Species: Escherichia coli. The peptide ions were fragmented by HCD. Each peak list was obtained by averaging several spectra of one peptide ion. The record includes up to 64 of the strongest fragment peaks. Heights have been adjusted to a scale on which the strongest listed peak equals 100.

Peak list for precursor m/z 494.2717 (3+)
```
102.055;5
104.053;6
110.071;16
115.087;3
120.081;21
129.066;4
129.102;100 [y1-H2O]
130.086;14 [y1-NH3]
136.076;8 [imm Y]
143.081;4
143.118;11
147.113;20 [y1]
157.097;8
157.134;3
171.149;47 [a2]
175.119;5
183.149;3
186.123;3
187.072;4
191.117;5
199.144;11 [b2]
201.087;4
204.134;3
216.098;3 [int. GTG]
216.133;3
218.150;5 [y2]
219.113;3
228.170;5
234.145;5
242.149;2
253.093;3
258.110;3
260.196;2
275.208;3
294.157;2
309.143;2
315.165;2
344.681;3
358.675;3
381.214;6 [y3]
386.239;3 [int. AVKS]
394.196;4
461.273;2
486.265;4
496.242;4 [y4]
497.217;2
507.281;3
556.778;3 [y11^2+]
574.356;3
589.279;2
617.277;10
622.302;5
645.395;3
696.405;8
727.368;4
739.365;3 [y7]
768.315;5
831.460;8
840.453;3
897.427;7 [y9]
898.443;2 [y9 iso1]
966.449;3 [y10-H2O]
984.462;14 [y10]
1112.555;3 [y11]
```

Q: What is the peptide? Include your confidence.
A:
#1 VVAVKSGTGSVDYAK (firm)

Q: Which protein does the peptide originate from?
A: Glutamine-binding periplasmic protein (glnH, P0AEQ3), residues 133 to 147.

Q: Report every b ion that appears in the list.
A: b2.